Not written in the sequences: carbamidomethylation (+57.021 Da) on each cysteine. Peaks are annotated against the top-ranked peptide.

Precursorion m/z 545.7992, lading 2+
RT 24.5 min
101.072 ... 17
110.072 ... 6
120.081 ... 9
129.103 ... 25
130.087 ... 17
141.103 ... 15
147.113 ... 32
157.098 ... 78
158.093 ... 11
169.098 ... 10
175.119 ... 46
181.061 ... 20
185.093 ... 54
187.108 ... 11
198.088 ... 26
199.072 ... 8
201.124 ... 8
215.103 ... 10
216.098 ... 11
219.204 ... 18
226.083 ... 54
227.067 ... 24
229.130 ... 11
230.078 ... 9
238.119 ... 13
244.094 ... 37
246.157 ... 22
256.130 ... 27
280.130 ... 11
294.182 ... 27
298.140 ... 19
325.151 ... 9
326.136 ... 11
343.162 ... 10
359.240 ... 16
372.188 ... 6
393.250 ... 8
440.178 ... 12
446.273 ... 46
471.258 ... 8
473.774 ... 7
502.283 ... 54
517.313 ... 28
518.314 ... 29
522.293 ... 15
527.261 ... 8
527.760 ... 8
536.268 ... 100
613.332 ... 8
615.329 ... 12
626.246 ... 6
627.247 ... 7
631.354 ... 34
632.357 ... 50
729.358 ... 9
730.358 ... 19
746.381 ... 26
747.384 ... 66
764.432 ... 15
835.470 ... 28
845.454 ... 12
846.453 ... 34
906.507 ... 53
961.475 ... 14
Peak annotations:
mz,ion
147.113,y_1
294.182,y_2
393.250,y_3
522.293,y_4
764.432,y_5
835.470,y_6
906.507,y_7
502.283,y_8^2
185.093,b_2
256.130,b_3
129.103,y_1-H2O
130.087,y_1-NH3
238.119,b_3-H2O
157.098,a_2
471.258,K(+114.04)EV internal
120.081,F immonium
Top hit: SPAAK(+114.04)EVFK (prob. 99%)
Molecular formula: C49H79N13O15
Calculated mass: 1089.5819 Da
Mass error: +1.8 ppm
Share of listed intensity explained: 32%
Cleavages seen: 8 of 8
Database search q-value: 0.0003
Species: Homo sapiens
Neutral mass: 1089.584 Da
Order not fixed by the main ion series: none

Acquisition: The sample was sourced from Homo sapiens. Sample conditions: strain: U2OS; material: cells; treatment: MG132 (proteasome inhibitor); dose: 10 µM; time: 4 h; medium: DMEM with 10% fetal bovine serum; extract: diGly (K-ε-GG) antibody enrichment; fraction: pool P2. The proteins had been digested by trypsin. Instrument: Q Exactive, HCD.